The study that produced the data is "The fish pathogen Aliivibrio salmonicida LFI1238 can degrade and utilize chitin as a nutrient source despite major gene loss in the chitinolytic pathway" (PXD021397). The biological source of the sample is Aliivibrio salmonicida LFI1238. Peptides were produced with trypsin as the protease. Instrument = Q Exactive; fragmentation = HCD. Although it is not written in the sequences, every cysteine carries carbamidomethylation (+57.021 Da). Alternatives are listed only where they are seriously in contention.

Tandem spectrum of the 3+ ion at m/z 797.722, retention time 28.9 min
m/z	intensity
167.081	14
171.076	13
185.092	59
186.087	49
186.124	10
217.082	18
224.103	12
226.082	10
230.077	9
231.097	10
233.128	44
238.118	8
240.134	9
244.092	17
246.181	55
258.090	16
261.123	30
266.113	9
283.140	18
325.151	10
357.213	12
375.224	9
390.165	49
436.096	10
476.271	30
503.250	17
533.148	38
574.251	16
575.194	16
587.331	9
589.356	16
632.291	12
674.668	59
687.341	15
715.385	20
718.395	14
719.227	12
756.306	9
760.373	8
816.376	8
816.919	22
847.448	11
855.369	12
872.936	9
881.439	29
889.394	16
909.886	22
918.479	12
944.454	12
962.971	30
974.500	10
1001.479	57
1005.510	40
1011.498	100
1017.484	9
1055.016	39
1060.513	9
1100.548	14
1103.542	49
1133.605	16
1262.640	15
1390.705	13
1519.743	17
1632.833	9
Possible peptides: {"NAPSPYELEQEKSAEEITEVK": "99%"}
Elemental formula: C103H163N25O40
Explained intensity: 65%
Cleavages seen: 18 of 20
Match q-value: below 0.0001
From protein: Opacity-associated protein A (VSAL_I0407, B6ELM9)
Neutral mass: 2390.144 Da
Fragment annotation: 246.18 (y2) | 375.22 (y3) | 476.27 (y4) | 589.36 (y5) | 718.40 (y6) | 847.45 (y7) | 918.48 (y8) | 1005.51 (y9) | 1133.61 (y10) | 1262.64 (y11) | 1390.71 (y12) | 1519.74 (y13) | 760.37 (y13²⁺) | 1632.83 (y14) | 816.92 (y14²⁺) | 881.44 (y15²⁺) | 962.97 (y16²⁺) | 1011.50 (y17²⁺) | 1055.02 (y18²⁺) | 1103.54 (y19²⁺) | 186.09 (b2) | 283.14 (b3) | 357.21 (y3-H2O) | 687.34 (y12-NH3²⁺) | 872.94 (y15-NH3²⁺) | 266.11 (b3-NH3) | 167.08 (PS-H2O internal) | 185.09 (PS internal) | 231.10 (TE internal) | 233.13 (PY-CO internal) | 261.12 (PY internal) | 390.17 (PYE internal) | 503.25 (PYEL internal) | 574.25 (PSPYE internal) | 632.29 (PYELE internal)
Another precursor seems to contribute: TDDNEPCCDWVGNDGAGHFVK (3+), giving 217.08 (b2) | 575.19 (b5) | 587.33 (y5) | 715.39 (y7) | 944.45 (y9) | 1001.48 (y10) | 1100.55 (y11)